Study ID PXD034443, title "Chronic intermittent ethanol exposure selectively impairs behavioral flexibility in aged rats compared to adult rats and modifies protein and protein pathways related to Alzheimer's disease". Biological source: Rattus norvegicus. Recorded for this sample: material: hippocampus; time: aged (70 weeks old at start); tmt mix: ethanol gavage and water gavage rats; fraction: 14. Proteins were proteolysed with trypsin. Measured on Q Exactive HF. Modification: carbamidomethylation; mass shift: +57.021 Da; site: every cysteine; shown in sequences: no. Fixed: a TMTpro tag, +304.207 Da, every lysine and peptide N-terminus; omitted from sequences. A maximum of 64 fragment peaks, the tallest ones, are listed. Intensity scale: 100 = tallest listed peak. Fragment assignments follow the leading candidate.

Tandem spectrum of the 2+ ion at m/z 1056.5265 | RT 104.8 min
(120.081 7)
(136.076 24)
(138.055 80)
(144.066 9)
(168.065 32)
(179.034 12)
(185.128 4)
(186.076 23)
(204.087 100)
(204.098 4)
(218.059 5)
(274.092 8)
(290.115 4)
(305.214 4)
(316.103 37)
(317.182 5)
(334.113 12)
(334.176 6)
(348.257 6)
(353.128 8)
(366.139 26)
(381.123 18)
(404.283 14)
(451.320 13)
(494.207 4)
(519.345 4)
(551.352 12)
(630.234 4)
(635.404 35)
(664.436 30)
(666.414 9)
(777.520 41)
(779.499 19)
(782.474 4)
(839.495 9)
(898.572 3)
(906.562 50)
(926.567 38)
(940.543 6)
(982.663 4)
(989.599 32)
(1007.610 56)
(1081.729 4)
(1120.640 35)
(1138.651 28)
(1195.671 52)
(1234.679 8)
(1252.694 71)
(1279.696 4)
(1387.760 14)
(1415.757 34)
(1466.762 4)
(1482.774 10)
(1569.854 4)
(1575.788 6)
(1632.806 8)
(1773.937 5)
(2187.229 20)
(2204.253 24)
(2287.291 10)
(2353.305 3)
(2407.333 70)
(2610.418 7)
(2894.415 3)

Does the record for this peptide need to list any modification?
Modifications to report: none.

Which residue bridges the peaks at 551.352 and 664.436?
Observed difference: 113.084. Matching residue: leucine or isoleucine (L/I). Residue mass: 113.084.

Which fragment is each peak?
1252.694: b9, 1007.610: b6, 1195.671: b8, 906.562: b5, 777.520: b4, 1120.640: b7-H2O, 1415.757: b10, 989.599: b6-H2O, 664.436: b3, 1138.651: b7, 136.076: imm Y, 381.123: int. GYC, 404.283: b1, 1387.760: a10, 551.352: b2, 1632.806: b12, 1234.679: b9-H2O, 120.081: imm F, 1575.788: b11, 334.176: int. GYL, 218.059: int. CG, 317.182: y3, 185.128: int. LA, 305.214: cleaved tag, 290.115: int. TMG, 494.207: int. CGYL, 204.098: y2

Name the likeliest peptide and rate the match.
VFIIETMGGYCGYLAN
How sure: almost certain, 99%

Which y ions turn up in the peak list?
y2 and y3.

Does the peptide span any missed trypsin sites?
Missed sites: 0.

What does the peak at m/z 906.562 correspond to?
The annotation at m/z 906.562 is b5, which stands for the first 5 residues (VFIIE), charge 1+.

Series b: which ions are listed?
b1, b2, b3, b4, b5, b6, b7, b8, b9, b10, b11 and b12.